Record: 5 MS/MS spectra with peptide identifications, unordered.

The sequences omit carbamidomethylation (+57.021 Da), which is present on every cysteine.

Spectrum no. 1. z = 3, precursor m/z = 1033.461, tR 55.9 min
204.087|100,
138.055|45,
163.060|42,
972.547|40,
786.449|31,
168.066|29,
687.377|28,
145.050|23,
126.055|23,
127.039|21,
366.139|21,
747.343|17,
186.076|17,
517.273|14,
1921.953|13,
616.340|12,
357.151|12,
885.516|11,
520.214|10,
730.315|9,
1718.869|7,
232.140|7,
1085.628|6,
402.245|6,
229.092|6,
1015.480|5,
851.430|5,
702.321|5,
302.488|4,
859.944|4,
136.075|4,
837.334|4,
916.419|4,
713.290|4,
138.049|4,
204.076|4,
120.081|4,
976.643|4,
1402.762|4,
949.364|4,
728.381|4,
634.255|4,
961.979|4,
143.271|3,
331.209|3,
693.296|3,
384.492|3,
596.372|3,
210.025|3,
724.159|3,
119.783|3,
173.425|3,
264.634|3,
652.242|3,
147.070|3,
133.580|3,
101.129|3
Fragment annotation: 232.140 [y2 +GR], 331.209 [y3 +V], 402.245 [y4 +A], 517.273 [y5 +D], 616.340 [y6 +V], 687.377 [y7 +A], 786.449 [y8 +V], 885.516 [y9 +V], 972.547 [y10 +S], 1085.628 [y11 +I], 229.092 [b2 +NN], 357.151 [b3 +Q], 520.214 [b4 +Y], 634.255 [b5 +N], 747.343 [b6 +I], 730.315 [b6-NH3], 916.419 [b8-NH3], 1015.480 [b9-NH3], 138.055 [HexNAc fragment oxonium], 168.066 [HexNAc-2H2O oxonium], 186.076 [HexNAc-H2O oxonium], 204.087 [HexNAc oxonium], 366.139 [HexHexNAc oxonium], 859.944 [Y0++], 1718.869 [Y0], 1921.953 [Y1], 136.075 [imm. Y]
Rank 1: NNQYN(HexNAc2Hex6)ISVVAVDAVGR at M+1 - probable
Theoretical neutral mass: 3096.3504 Da | Bonds covered: 13 of 15 | From protein: Desmocollin-1 (DSC1, Q08554) | Position in protein: 542-557 | Measured neutral mass: 3097.361 Da (M+1 peak)

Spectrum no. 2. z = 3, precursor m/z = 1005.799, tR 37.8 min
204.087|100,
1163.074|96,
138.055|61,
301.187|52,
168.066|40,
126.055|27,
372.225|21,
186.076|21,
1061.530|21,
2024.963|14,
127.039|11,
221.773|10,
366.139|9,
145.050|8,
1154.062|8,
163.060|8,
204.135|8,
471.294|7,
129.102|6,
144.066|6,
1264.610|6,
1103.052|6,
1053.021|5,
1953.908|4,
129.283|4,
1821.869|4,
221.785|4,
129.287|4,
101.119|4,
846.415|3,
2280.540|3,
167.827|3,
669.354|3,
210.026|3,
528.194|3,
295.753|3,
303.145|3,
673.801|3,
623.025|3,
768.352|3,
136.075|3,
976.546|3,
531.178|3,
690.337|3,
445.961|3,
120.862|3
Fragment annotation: 204.135 [y2 +GK], 301.187 [y3 +P], 372.225 [y4 +A], 471.294 [y5 +V], 976.546 [y10], 846.415 [b7], 1821.869 [b17], 129.102 [y1-H2O], 303.145 [b2-NH3], 768.352 [b14-NH3++], 138.055 [HexNAc fragment oxonium], 144.066 [HexNAc fragment oxonium], 168.066 [HexNAc-2H2O oxonium], 186.076 [HexNAc-H2O oxonium], 204.087 [HexNAc oxonium], 366.139 [HexHexNAc oxonium], 528.194 [Hex2HexNAc oxonium], 1061.530 [Y0++], 1163.074 [Y1++], 1264.610 [Y2++], 136.075 [imm. Y]
Rank 1: YRPENSVAN(HexNAc2Hex3)DTGFTVVAPGK at M+1 - probable
Theoretical neutral mass: 3013.3663 Da | Bonds covered: 6 of 19 | From protein: Cathepsin L2 (CTSV, O60911) | Position in protein: 213-232 | Measured neutral mass: 3014.375 Da (M+1 peak)

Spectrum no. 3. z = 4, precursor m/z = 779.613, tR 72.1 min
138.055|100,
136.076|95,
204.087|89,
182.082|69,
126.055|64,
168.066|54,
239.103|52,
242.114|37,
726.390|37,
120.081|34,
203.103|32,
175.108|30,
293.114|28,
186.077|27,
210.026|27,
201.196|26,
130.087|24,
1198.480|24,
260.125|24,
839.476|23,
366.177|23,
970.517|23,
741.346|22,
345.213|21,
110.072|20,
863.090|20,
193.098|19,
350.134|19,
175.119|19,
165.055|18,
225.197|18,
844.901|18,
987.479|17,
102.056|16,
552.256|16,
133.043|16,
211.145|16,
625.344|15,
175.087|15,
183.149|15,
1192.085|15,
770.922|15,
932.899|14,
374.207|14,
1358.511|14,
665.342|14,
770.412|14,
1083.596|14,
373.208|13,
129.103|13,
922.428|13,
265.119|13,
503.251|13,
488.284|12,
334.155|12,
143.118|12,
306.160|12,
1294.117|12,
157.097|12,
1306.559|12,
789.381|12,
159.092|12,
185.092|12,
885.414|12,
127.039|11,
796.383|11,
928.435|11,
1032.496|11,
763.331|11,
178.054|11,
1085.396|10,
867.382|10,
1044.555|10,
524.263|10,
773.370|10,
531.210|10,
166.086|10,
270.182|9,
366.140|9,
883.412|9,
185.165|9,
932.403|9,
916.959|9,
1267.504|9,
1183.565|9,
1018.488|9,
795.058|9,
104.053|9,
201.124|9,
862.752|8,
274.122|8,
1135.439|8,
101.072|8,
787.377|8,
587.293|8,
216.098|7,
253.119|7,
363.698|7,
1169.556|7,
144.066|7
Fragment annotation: 175.119 [y1 +R], 488.284 [y4 +ALE], 625.344 [y5 +H], 726.390 [y6 +T], 363.698 [y6++], 839.476 [y7 +I], 970.517 [y8 +M], 1083.596 [y9 +L], 366.177 [b3 +LDH], 552.256 [b4 +W], 665.342 [b5 +L], 796.383 [b6 +M], 883.412 [b7 +S], 201.124 [a2], 524.263 [a4], 138.055 [HexNAc fragment oxonium], 144.066 [HexNAc fragment oxonium], 168.066 [HexNAc-2H2O oxonium], 186.077 [HexNAc-H2O oxonium], 204.087 [HexNAc oxonium], 366.140 [HexHexNAc oxonium], 795.058 [Y0+++], 862.752 [Y1+++], 1192.085 [Y0++], 102.056 [imm. E], 104.053 [imm. M], 110.072 [imm. H], 159.092 [imm. W], 863.090 [Y1+++ isotope]
Rank 1: LDHWLMSN(HexNAc2Hex2)SSELMITHALER at M+2 - probable
Theoretical neutral mass: 3112.4104 Da | Bonds covered: 12 of 19 | From protein: Proactivator polypeptide-like 1 (PSAPL1, Q6NUJ1) | Position in protein: 304-323 | Measured neutral mass: 3114.423 Da (M+2 peak)

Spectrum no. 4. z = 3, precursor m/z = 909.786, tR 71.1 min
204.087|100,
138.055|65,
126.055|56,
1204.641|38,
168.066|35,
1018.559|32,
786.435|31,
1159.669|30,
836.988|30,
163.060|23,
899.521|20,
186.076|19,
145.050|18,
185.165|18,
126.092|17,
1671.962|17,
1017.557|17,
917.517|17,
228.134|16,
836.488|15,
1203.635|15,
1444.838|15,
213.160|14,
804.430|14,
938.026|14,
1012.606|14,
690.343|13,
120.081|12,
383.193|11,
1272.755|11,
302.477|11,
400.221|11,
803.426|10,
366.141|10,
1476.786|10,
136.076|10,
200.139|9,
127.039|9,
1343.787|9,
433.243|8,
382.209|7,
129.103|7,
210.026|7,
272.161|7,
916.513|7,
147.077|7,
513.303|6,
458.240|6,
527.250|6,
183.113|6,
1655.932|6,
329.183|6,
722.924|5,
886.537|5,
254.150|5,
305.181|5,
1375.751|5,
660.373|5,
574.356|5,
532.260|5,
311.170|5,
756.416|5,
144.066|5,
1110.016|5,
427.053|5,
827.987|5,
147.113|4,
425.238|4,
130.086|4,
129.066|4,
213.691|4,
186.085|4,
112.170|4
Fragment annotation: 147.113 [y1 +K], 574.356 [y5], 786.435 [y7 +PD], 899.521 [y8 +L], 1012.606 [y9 +I], 1159.669 [y10 +F], 1272.755 [y11 +I], 1343.787 [y12 +A], 1444.838 [y13 +T], 722.924 [y13++], 228.134 [b2 +NI], 329.183 [b3 +T], 400.221 [b4 +A], 513.303 [b5 +I], 660.373 [b6 +F], 886.537 [b8 +IL], 129.103 [y1-H2O], 130.086 [y1-NH3], 311.170 [b3-H2O], 382.209 [b4-H2O], 383.193 [b4-NH3], 200.139 [a2], 138.055 [HexNAc fragment oxonium], 144.066 [HexNAc fragment oxonium], 168.066 [HexNAc-2H2O oxonium], 186.076 [HexNAc-H2O oxonium], 204.087 [HexNAc oxonium], 366.141 [HexHexNAc oxonium], 836.488 [Y0++], 938.026 [Y1++], 1671.962 [Y0], 433.243 [TAIF internal], 527.250 [PDEGK internal], 120.081 [imm. F], 836.988 [Y0++ isotope]
Rank 1: N(HexNAc2Hex4)ITAIFILPDEGKLK at M+1 - probable
Theoretical neutral mass: 2725.3307 Da | Bonds covered: 9 of 14 | From protein: Serpin A12 (SERPINA12, Q8IW75) | Position in protein: 267-281 | Measured neutral mass: 2726.336 Da (M+1 peak)

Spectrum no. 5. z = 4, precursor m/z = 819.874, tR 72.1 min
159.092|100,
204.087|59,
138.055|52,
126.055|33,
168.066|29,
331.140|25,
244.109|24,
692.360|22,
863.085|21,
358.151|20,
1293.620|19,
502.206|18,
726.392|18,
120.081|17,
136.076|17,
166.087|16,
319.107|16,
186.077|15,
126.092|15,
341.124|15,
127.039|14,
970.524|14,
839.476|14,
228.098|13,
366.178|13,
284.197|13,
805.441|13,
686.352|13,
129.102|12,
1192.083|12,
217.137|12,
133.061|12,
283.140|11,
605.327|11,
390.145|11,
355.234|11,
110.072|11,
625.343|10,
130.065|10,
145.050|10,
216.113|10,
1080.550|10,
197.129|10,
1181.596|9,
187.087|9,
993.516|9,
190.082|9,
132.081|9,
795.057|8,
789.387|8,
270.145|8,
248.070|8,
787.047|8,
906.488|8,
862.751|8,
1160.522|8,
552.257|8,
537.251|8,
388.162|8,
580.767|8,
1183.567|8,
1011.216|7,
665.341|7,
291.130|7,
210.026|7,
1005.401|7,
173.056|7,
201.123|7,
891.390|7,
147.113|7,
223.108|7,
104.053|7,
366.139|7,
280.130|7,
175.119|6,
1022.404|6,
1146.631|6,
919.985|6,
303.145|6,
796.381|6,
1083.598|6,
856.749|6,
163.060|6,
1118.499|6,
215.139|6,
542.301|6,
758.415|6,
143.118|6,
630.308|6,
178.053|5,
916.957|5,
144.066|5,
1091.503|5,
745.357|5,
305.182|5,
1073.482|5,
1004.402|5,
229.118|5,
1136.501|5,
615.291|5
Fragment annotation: 175.119 [y1 +R], 625.343 [y5], 726.392 [y6 +T], 839.476 [y7 +I], 970.524 [y8 +M], 1083.598 [y9 +L], 542.301 [y9++], 229.118 [b2 +LD], 366.178 [b3 +H], 552.257 [b4 +W], 665.341 [b5 +L], 796.381 [b6 +M], 201.123 [a2], 138.055 [HexNAc fragment oxonium], 144.066 [HexNAc fragment oxonium], 168.066 [HexNAc-2H2O oxonium], 186.077 [HexNAc-H2O oxonium], 204.087 [HexNAc oxonium], 366.139 [HexHexNAc oxonium], 795.057 [Y0+++], 862.751 [Y1+++], 1192.083 [Y0++], 1293.620 [Y1++], 104.053 [imm. M], 110.072 [imm. H], 159.092 [imm. W], 863.085 [Y1+++ isotope]
Rank 1: LDHWLMSN(HexNAc2Hex3)SSELMITHALER at M+1 - probable
Theoretical neutral mass: 3274.4633 Da | Bonds covered: 11 of 19 | From protein: Proactivator polypeptide-like 1 (PSAPL1, Q6NUJ1) | Position in protein: 304-323 | Measured neutral mass: 3275.467 Da (M+1 peak)

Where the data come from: The sample material stems from Homo sapiens. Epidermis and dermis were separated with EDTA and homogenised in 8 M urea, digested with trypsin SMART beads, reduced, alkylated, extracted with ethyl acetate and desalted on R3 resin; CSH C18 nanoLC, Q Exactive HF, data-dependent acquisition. Protein digestion was performed with trypsin. Fragmentation method: HCD.